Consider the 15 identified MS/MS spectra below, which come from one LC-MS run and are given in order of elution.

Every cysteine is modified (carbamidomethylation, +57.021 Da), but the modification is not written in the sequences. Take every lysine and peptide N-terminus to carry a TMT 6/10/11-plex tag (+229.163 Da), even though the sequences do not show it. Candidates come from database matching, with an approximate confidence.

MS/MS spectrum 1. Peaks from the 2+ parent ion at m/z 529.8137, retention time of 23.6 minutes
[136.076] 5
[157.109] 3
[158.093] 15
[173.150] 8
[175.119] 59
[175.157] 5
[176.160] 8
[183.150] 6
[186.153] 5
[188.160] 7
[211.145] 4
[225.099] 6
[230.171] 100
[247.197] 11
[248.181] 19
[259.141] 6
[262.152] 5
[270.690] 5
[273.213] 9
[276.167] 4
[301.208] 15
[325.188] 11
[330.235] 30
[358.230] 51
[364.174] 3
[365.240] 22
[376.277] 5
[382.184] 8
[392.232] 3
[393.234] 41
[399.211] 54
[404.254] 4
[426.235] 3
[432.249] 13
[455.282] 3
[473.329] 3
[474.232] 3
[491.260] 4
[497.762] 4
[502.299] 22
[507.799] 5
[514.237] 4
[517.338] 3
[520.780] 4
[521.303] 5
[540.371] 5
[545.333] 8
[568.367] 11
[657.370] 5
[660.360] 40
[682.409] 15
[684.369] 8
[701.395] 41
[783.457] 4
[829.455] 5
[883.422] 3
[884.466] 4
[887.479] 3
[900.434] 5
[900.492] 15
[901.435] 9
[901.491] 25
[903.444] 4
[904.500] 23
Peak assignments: {"y1": 175.12, "y2": 276.17, "y4": 491.26, "y6": 701.40, "b1": 358.23, "b2": 455.28, "b3": 568.37, "b4": 682.41, "b5": 783.46, "y1-H2O": 157.11, "y1-NH3": 158.09, "y2-NH3": 259.14, "y4-NH3": 474.23, "y6-NH3": 684.37, "a1": 330.24, "a3": 540.37, "p-NH3²⁺": 521.30, "internal-PLN": 325.19, "internal-PLNT": 426.24, "cleaved tag": 230.17}
Suggested sequence: QPLNTTR
Confidence: 99%
Other candidates: n/a
Mods: only the fixed ones; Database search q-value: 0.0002; Organism: Mus musculus

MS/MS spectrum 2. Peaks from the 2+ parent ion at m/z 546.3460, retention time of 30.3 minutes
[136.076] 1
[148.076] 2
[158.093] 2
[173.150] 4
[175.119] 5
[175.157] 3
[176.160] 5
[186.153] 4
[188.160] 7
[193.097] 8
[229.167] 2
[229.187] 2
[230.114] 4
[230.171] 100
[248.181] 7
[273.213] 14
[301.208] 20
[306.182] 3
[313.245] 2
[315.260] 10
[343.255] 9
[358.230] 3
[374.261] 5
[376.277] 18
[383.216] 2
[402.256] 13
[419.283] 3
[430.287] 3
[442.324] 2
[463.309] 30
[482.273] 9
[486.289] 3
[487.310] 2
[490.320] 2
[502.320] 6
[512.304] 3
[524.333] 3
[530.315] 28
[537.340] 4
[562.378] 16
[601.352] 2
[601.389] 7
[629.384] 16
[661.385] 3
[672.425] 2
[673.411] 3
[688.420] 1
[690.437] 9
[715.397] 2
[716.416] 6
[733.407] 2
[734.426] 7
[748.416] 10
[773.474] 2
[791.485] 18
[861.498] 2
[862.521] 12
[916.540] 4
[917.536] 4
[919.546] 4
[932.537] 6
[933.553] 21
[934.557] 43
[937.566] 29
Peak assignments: {"y1": 376.28, "y2": 463.31, "y3": 562.38, "y5": 690.44, "y6": 791.49, "b1": 301.21, "b2": 402.26, "b4": 530.32, "b5": 629.38, "b6": 716.42, "y4-H2O": 601.39, "y5-H2O": 672.43, "y5-NH3": 673.41, "y6-H2O": 773.47, "b4-H2O": 512.30, "a1": 273.21, "a2": 374.26, "a4": 502.32, "a6": 688.42, "p-H2O²⁺": 537.34, "internal-TAG": 230.11, "cleaved tag": 230.17}
Suggested sequence: ATAGVSK
Confidence: 99%
Other candidates: n/a
Mods: only the fixed ones; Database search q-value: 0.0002; Organism: Mus musculus

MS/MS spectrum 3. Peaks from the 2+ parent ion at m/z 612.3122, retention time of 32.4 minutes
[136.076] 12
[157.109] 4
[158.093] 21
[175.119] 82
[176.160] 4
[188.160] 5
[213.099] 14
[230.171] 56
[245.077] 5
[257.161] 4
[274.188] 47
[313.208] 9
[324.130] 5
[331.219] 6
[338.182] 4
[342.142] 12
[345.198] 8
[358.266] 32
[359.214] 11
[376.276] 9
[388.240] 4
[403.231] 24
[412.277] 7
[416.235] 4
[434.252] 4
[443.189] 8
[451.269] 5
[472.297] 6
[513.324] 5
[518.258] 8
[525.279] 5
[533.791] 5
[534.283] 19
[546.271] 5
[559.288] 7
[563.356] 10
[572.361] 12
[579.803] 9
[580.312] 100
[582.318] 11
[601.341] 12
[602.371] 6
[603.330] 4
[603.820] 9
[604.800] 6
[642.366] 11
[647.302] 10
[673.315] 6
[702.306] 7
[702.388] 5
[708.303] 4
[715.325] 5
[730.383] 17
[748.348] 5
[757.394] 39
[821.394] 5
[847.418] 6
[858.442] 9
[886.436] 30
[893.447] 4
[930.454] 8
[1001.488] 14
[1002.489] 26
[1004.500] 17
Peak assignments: {"y1": 175.12, "y2": 274.19, "y3": 403.23, "y4": 518.26, "y5": 647.30, "y6": 748.35, "y7": 847.42, "b5": 821.39, "y1-H2O": 157.11, "y1-NH3": 158.09, "y2-NH3": 257.16, "b2-CH4SO": 412.28, "b3-CH4SO": 513.32, "b4-CH4SO": 642.37, "b5-CH4SO": 757.39, "b6-CH4SO": 886.44, "p-CH4SO²⁺": 580.31, "cleaved tag": 230.17}
Suggested sequence: M(+15.99)VTEDEVR
Confidence: 99%
Other candidates: n/a
Mods: oxidation on M1; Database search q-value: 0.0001; Organism: Mus musculus

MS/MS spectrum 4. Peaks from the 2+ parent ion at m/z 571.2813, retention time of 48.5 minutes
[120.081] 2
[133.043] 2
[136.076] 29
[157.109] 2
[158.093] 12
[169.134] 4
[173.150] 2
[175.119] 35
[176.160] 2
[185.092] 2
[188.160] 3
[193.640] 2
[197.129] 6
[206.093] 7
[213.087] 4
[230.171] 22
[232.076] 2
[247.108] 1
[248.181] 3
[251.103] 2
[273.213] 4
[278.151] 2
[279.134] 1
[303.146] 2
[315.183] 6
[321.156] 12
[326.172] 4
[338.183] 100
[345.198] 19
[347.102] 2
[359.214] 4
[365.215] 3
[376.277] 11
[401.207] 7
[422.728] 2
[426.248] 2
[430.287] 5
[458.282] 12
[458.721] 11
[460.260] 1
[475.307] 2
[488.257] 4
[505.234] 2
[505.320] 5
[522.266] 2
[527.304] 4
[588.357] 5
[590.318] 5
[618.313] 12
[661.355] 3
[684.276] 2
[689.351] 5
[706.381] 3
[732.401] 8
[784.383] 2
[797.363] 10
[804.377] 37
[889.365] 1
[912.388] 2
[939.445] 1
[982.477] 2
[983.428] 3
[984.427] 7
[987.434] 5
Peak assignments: {"y1": 175.12, "y2": 338.18, "y5": 684.28, "y6": 797.36, "b1": 345.20, "b2": 458.28, "b3": 618.31, "b4": 689.35, "b5": 804.38, "y1-H2O": 157.11, "y1-NH3": 158.09, "y2-NH3": 321.16, "a2": 430.29, "a3": 590.32, "a4": 661.36, "internal-CA": 232.08, "internal-CAD": 347.10, "C(cam) immonium": 133.04, "Y immonium": 136.08, "cleaved tag": 230.17}
Suggested sequence: DLCADYR
Confidence: 99%
Other candidates: n/a
Mods: only the fixed ones; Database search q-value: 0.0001; Organism: Mus musculus

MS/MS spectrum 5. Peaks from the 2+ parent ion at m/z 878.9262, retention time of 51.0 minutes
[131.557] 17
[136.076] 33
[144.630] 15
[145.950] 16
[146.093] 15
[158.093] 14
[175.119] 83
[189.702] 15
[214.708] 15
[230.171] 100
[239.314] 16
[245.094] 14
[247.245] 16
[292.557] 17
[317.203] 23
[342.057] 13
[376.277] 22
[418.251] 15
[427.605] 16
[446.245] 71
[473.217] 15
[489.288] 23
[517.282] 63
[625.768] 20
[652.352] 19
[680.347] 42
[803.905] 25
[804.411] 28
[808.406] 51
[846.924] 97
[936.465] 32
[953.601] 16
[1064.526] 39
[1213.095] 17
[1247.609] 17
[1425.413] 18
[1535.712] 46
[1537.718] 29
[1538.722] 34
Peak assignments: {"y1": 175.12, "b1": 317.20, "b2": 446.25, "b3": 517.28, "b4": 680.35, "b5": 808.41, "b6": 936.47, "b7": 1064.53, "y1-NH3": 158.09, "y10-CH4SO": 1247.61, "a2": 418.25, "a3": 489.29, "a4": 652.35, "p-CH4SO²⁺": 846.92, "Y immonium": 136.08, "cleaved tag": 230.17}
Suggested sequence: SEAYQQQIEM(+15.99)ER
Confidence: 99%
Other candidates: n/a
Mods: oxidation on M10; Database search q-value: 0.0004; Organism: Mus musculus

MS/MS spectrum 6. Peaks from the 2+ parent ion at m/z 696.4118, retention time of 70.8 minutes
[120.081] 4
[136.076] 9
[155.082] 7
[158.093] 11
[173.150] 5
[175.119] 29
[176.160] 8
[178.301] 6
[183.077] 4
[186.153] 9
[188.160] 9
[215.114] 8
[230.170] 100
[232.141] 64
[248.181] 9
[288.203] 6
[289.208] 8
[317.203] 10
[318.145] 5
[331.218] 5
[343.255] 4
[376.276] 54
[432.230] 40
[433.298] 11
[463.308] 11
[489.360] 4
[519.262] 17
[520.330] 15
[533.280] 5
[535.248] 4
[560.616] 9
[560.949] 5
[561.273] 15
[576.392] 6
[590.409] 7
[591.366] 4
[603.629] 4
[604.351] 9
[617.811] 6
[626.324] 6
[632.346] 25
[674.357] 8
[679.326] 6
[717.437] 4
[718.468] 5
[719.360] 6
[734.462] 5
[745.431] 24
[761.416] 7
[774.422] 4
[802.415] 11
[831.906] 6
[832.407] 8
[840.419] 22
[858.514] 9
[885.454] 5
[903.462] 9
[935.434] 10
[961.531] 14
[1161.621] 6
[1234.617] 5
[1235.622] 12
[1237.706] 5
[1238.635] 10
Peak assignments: {"y1": 376.28, "y2": 489.36, "y3": 590.41, "y4": 718.47, "b1": 317.20, "b2": 432.23, "b3": 561.27, "b4": 674.36, "b5": 802.42, "b6": 903.46, "b6-H2O": 885.45, "a1": 289.21, "a3": 533.28, "a5": 774.42, "cleaved tag": 230.17}
Suggested sequence: SDELQTIK
Confidence: 99%
Other candidates: n/a
Mods: only the fixed ones; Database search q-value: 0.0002; Organism: Mus musculus

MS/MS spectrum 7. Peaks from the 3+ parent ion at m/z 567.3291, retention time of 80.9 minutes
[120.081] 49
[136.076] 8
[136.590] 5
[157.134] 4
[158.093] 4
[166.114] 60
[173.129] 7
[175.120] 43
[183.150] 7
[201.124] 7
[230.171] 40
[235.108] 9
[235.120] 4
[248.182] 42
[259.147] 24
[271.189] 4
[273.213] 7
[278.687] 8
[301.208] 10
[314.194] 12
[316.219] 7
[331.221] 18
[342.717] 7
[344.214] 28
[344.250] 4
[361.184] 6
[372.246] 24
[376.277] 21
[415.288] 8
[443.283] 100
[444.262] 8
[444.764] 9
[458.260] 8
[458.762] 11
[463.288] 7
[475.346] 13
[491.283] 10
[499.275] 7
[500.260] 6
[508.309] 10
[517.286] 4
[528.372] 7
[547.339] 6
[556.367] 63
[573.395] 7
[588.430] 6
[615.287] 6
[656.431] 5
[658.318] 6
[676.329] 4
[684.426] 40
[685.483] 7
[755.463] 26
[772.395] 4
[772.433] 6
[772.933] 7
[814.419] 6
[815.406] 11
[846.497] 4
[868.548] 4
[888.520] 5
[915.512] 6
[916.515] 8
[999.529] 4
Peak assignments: {"y1": 175.12, "y2": 331.22, "y2²⁺": 166.11, "y4": 517.29, "y4²⁺": 259.15, "b1": 301.21, "b2": 372.25, "b3": 443.28, "b4": 556.37, "b5": 684.43, "b6": 755.46, "b7": 868.55, "y1-NH3": 158.09, "y2-NH3": 314.19, "y4-H2O": 499.28, "y4-NH3": 500.26, "y5-NH3": 615.29, "y7-H2O": 814.42, "y7-NH3": 815.41, "y9-NH3": 999.53, "a1": 273.21, "a2": 344.25, "a3": 415.29, "a4": 528.37, "a5": 656.43, "internal-IS-CO": 173.13, "internal-IS": 201.12, "cleaved tag": 230.17}
Suggested sequence: AAAIQAISLDADRR
Confidence: 99%
Other candidates: n/a
Mods: only the fixed ones; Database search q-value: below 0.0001; Organism: Mus musculus

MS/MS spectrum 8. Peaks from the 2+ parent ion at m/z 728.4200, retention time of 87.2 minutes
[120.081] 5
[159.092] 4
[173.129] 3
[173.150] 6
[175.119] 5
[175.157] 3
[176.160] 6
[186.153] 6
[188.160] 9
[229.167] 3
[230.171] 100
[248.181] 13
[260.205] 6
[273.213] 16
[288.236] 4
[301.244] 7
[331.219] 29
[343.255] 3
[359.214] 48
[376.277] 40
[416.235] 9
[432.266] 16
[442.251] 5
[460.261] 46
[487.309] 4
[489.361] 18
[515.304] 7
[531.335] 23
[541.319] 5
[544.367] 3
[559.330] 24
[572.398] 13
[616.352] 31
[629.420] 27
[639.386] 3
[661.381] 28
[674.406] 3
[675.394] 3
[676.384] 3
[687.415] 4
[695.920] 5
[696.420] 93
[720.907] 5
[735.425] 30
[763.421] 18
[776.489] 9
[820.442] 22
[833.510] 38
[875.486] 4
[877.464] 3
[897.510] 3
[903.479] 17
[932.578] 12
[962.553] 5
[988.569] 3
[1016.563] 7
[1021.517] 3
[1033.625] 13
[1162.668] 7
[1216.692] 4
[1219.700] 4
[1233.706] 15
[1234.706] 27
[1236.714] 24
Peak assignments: {"y1": 376.28, "y2": 489.36, "y6": 897.51, "b1": 359.21, "b2": 460.26, "b3": 559.33, "b4": 616.35, "b5": 763.42, "b6": 820.44, "y3-CH4SO": 572.40, "y4-CH4SO": 629.42, "y5-CH4SO": 776.49, "y6-CH4SO": 833.51, "y7-CH4SO": 932.58, "y8-CH4SO": 1033.63, "b2-H2O": 442.25, "b3-H2O": 541.32, "b7-CH4SO": 903.48, "b8-CH4SO": 1016.56, "a1": 331.22, "a2": 432.27, "a3": 531.34, "a5": 735.43, "p-CH4SO²⁺": 696.42, "F immonium": 120.08, "cleaved tag": 230.17}
Suggested sequence: ETVGFGM(+15.99)LK
Confidence: 99%
Other candidates: n/a
Mods: oxidation on M7; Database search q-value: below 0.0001; Organism: Mus musculus

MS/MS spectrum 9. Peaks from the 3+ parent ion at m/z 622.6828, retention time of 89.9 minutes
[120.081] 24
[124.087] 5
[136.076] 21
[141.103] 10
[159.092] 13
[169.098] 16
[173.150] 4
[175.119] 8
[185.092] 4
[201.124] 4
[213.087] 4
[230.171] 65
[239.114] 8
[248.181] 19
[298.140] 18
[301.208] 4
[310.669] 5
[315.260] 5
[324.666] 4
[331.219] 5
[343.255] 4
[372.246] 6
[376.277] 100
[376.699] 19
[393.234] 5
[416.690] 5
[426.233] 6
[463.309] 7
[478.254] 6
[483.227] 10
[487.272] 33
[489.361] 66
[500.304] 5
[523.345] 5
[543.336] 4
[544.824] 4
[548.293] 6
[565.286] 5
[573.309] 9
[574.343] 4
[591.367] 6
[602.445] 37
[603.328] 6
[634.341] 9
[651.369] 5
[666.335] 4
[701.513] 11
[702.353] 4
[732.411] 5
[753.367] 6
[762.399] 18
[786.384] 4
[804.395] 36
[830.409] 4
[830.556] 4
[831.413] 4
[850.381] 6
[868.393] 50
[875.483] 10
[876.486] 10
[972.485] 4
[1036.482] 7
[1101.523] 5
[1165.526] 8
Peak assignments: {"y1": 376.28, "y2": 489.36, "y3": 602.45, "y4": 701.51, "y5": 830.56, "b1": 331.22, "b2": 478.25, "b3": 565.29, "b4": 666.34, "b5": 753.37, "b6": 868.39, "b8": 1036.48, "b9": 1165.53, "b6-CH4SO": 804.40, "b6-H2O": 850.38, "b8-CH4SO": 972.49, "b9-CH4SO": 1101.52, "internal-PAE": 298.14, "cleaved tag": 230.17}
Suggested sequence: TM(+15.99)STSDPAEVLIK
Confidence: 99%
Other candidates: n/a
Mods: oxidation on M2; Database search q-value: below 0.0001; Organism: Mus musculus

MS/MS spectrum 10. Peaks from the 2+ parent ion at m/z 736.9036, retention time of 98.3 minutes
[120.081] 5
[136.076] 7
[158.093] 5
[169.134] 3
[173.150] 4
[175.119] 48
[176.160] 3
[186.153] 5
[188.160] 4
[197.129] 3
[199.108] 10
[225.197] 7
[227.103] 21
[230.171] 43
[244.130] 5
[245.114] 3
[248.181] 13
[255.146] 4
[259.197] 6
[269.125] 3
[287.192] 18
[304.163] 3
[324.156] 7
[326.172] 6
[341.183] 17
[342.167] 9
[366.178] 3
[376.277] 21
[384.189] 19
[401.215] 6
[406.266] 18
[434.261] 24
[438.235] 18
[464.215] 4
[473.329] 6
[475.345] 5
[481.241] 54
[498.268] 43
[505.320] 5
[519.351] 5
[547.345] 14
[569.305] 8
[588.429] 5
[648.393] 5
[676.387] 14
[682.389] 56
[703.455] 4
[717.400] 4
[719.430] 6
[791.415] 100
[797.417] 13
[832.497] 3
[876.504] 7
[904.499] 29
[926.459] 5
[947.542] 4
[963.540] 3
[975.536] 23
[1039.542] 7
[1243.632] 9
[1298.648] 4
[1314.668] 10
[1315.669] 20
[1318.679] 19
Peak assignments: {"y1": 175.12, "y2": 304.16, "y3": 401.22, "y4": 498.27, "y5": 569.31, "y6": 682.39, "y7": 797.42, "y8": 926.46, "y9": 1039.54, "b1": 287.19, "b2": 434.26, "b3": 547.35, "b4": 676.39, "b5": 791.42, "b6": 904.50, "b7": 975.54, "y1-NH3": 158.09, "y3-NH3": 384.19, "y4-NH3": 481.24, "a1": 259.20, "a2": 406.27, "a3": 519.35, "a4": 648.39, "a6": 876.50, "a7": 947.54, "internal-PE-CO": 199.11, "internal-PE": 227.10, "internal-PPE": 324.16, "F immonium": 120.08, "cleaved tag": 230.17}
Suggested sequence: GFLEDLAPPER
Confidence: 99%
Other candidates: n/a
Mods: only the fixed ones; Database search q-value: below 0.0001; Organism: Mus musculus

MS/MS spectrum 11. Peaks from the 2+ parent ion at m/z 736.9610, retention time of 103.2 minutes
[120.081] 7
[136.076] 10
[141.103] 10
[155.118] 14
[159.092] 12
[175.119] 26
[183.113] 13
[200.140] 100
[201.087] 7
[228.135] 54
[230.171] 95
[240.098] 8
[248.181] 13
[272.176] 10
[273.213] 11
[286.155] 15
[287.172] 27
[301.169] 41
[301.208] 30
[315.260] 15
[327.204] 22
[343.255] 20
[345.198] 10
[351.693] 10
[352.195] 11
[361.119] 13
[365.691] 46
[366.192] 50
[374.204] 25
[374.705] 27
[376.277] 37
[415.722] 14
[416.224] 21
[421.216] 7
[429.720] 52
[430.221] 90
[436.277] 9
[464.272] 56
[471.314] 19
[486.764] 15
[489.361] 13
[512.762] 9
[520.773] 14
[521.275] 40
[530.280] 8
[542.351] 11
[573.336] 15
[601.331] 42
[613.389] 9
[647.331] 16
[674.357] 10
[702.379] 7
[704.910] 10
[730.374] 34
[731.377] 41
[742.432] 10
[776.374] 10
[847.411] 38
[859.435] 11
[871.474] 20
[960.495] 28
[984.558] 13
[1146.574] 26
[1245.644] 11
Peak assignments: {"y1": 376.28, "y2": 489.36, "b1": 343.26, "b2": 471.31, "b3": 542.35, "b4": 613.39, "b5": 742.43, "b6": 871.47, "b7": 984.56, "a1": 315.26, "cleaved tag": 230.17}
Suggested sequence: LQAAEELLK
Confidence: 90%
Other candidates: n/a
Mods: only the fixed ones; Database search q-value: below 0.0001; Organism: Mus musculus

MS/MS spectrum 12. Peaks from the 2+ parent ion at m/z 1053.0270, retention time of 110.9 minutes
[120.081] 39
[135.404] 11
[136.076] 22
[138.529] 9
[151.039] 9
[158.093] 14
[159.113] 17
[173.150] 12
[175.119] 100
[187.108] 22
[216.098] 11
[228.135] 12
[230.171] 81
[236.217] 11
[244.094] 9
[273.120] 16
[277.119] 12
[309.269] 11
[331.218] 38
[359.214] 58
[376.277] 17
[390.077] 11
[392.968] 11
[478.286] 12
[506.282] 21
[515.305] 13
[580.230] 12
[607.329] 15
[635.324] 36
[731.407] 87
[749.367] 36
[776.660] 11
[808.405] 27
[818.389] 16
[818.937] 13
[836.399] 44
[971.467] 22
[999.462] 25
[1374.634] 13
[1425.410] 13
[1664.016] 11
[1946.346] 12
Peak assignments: {"y1": 175.12, "y6": 731.41, "b1": 359.21, "b2": 506.28, "b3": 635.32, "b4": 749.37, "b5": 836.40, "b6": 999.46, "b9": 1374.63, "y1-NH3": 158.09, "y2-NH3": 273.12, "b5-H2O": 818.39, "a1": 331.22, "a2": 478.29, "a3": 607.33, "a5": 808.41, "a6": 971.47, "internal-NT": 216.10, "internal-IN": 228.14, "internal-EN": 244.09, "internal-FE": 277.12, "F immonium": 120.08, "Y immonium": 136.08, "cleaved tag": 230.17}
Suggested sequence: EFENSYIFDINTIDR
Confidence: 99%
Other candidates: n/a
Mods: only the fixed ones; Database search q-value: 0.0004; Organism: Mus musculus

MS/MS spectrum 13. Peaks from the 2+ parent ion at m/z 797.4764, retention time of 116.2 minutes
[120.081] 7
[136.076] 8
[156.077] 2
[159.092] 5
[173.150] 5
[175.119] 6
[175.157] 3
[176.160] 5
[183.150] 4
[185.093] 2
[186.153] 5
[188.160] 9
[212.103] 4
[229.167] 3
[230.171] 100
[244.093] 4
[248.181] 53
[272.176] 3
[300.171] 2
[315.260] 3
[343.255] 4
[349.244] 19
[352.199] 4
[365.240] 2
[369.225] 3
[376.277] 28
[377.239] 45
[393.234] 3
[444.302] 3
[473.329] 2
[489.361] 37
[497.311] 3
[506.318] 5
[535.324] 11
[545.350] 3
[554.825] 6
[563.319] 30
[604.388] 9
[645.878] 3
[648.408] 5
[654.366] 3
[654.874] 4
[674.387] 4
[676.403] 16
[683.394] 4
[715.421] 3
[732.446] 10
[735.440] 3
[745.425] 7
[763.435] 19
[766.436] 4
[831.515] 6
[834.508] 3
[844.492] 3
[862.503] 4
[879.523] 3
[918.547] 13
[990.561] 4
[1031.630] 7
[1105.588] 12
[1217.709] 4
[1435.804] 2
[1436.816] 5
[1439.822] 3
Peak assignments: {"y1": 376.28, "y2": 489.36, "y3": 604.39, "y4": 732.45, "y5": 831.52, "y6": 918.55, "y7": 1031.63, "y8": 1217.71, "b1": 377.24, "b2": 563.32, "b3": 676.40, "b4": 763.44, "b5": 862.50, "b6": 990.56, "b7": 1105.59, "y4-NH3": 715.42, "b4-H2O": 745.43, "b5-H2O": 844.49, "a1": 349.24, "a2": 535.32, "a3": 648.41, "a4": 735.44, "a5": 834.51, "internal-QD": 244.09, "internal-WL-CO": 272.18, "internal-WL": 300.17, "F immonium": 120.08, "W immonium": 159.09, "cleaved tag": 230.17}
Suggested sequence: FWLSVQDLK
Confidence: 99%
Other candidates: n/a
Mods: only the fixed ones; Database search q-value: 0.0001; Organism: Mus musculus

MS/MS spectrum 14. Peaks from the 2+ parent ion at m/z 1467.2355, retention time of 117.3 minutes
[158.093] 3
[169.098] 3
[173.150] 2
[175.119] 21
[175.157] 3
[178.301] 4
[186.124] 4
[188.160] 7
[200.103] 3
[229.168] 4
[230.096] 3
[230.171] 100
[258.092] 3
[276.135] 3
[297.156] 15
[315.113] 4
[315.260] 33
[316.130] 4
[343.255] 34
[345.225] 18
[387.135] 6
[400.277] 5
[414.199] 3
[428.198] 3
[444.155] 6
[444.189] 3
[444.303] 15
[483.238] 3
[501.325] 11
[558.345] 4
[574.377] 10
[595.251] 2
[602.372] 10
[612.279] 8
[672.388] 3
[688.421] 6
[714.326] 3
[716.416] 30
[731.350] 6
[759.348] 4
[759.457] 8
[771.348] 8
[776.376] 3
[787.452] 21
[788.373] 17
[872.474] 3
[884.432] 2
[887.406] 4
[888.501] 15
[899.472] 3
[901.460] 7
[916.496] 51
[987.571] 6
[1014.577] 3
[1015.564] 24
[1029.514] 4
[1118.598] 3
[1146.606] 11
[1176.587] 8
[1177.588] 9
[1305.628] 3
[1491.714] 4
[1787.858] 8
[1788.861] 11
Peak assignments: {"y1": 175.12, "y3": 345.23, "y6": 731.35, "y7": 788.37, "y8": 901.46, "y9": 1029.51, "y10": 1176.59, "y11": 1305.63, "y12": 1491.71, "y15": 1787.86, "b1": 343.26, "b2": 444.30, "b3": 501.33, "b4": 602.37, "b5": 716.42, "b6": 787.45, "b7": 916.50, "b8": 1015.56, "b9": 1146.61, "y1-NH3": 158.09, "y6-NH3": 714.33, "y7-NH3": 771.35, "y8-NH3": 884.43, "b7-NH3": 899.47, "a1": 315.26, "a4": 574.38, "a5": 688.42, "a6": 759.46, "a7": 888.50, "a8": 987.57, "internal-PA": 169.10, "internal-AQ": 200.10, "internal-PC-CO": 230.10, "internal-PC": 258.09, "internal-FQ": 276.14, "internal-PAQ": 297.16, "internal-GPC": 315.11, "internal-WE": 316.13, "internal-PCE": 387.14, "internal-NAEV": 414.20, "internal-MPAQ": 428.20, "internal-GPCE": 444.16, "internal-QWE": 444.19, "internal-PAQW": 483.24, "internal-PAQWE": 612.28, "internal-PAQWEF": 759.35, "cleaved tag": 230.17, "y10 13C": 1177.59, "y15 13C": 1788.86}
Suggested sequence: ITGTNAEVMPAQWEFQIGPCEGIR
Confidence: 99%
Other candidates: n/a
Mods: only the fixed ones; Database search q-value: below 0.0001; Organism: Mus musculus

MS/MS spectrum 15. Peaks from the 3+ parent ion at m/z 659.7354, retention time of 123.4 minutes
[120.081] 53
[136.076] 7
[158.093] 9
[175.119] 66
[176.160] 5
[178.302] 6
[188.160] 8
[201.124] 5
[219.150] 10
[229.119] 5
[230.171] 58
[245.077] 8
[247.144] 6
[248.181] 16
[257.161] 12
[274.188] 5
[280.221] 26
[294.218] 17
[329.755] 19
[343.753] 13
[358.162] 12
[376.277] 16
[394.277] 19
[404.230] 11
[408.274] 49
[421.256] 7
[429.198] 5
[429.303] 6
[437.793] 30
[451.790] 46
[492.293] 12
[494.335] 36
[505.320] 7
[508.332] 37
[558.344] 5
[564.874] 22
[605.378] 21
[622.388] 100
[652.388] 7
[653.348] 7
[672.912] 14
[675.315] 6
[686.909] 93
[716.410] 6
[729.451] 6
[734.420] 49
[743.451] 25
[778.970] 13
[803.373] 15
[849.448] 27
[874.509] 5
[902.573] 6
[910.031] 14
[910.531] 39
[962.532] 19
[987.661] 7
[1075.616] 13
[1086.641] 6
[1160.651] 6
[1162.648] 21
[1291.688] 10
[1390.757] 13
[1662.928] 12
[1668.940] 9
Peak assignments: {"y1": 175.12, "y2": 274.19, "y3": 421.26, "y4": 492.29, "y5": 605.38, "y6": 734.42, "y7": 849.45, "y8": 962.53, "y9": 1075.62, "y10": 1162.65, "y11": 1291.69, "y12": 1390.76, "b1²⁺": 294.22, "b2²⁺": 343.75, "b3²⁺": 408.27, "b4": 902.57, "b4²⁺": 451.79, "b5²⁺": 508.33, "b6²⁺": 564.87, "b7²⁺": 622.39, "b8²⁺": 686.91, "b9²⁺": 743.45, "b10²⁺": 778.97, "y1-NH3": 158.09, "y2-NH3": 257.16, "y3-NH3": 404.23, "y6-H2O": 716.41, "internal-SL": 201.12, "internal-FV-CO": 219.15, "internal-VE": 229.12, "internal-DE": 245.08, "internal-FV": 247.14, "internal-LDE": 358.16, "internal-DELA": 429.20, "F immonium": 120.08, "cleaved tag": 230.17}
Suggested sequence: KVESLLDELAFVR
Confidence: 99%
Other candidates: n/a
Mods: only the fixed ones; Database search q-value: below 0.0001; Organism: Mus musculus

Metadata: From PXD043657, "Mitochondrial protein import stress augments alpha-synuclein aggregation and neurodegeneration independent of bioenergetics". This one is from Mus musculus. Experimental condition: material: spinal cord, Triton X-100 insoluble fraction; extract: 0.5% Triton X-100 insoluble fraction. Digestion: trypsin. Data were collected on Orbitrap Fusion Lumos.